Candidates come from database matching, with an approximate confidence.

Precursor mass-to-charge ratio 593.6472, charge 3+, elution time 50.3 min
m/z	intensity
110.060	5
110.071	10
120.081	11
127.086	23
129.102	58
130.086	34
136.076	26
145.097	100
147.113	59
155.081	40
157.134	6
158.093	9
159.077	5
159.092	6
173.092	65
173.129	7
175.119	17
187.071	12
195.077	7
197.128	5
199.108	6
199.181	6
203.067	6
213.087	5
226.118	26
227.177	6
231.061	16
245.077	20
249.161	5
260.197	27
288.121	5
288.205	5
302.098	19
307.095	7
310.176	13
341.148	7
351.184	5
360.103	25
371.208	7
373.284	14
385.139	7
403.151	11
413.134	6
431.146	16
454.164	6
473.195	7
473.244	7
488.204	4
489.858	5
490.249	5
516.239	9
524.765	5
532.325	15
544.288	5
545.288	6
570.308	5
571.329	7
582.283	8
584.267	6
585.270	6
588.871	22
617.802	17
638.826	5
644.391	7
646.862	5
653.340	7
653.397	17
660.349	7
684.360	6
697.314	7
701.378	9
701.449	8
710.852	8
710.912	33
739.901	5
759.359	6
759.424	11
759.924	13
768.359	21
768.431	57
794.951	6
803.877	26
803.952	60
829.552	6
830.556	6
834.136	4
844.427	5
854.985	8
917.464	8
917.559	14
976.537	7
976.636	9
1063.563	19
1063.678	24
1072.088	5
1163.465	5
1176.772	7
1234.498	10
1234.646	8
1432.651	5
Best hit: ATADDELSFKRGDILK
P(correct): 0.90
Theoretical neutral mass: 1777.9210 Da
Error: -0.7 ppm
Bonds covered: 6 of 15
From protein: Growth factor receptor-bound protein 2 (GRB2, P62993)
Position in protein: 11-26
Species: Homo sapiens
Stretches of unproven order: A1-T2, A3-L7, S8-R11, G12-D13
Explained peaks: y1 at 147.113, y2 at 260.197, y3 at 373.284, y9(2+) at 532.325, b2 at 173.092, b11(2+) at 617.802, y1-H2O at 129.102, y1-NH3 at 130.086, b2-H2O at 155.081, b3-H2O at 226.118, b4-H2O at 341.148, a2 at 145.097, int. TAD at 288.121, int. ADD at 302.098, int. DDE at 360.103, F immonium at 120.081

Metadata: The sample derives from Homo sapiens. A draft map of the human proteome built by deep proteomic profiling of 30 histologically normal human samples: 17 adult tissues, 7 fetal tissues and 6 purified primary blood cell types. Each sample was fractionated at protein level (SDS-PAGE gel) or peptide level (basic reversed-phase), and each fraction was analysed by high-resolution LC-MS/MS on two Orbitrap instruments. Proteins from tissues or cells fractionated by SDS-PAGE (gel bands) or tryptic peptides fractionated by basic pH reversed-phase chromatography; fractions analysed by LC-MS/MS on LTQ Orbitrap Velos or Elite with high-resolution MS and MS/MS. Experimental condition: clinical group: histologically normal; time: adult; material: frontal cortex; extract: basic reversed-phase peptide fractionation; method: basic reversed-phase fractionation, LTQ Orbitrap Elite; fraction: 22. The digesting enzyme was trypsin. Fragmentation | HCD.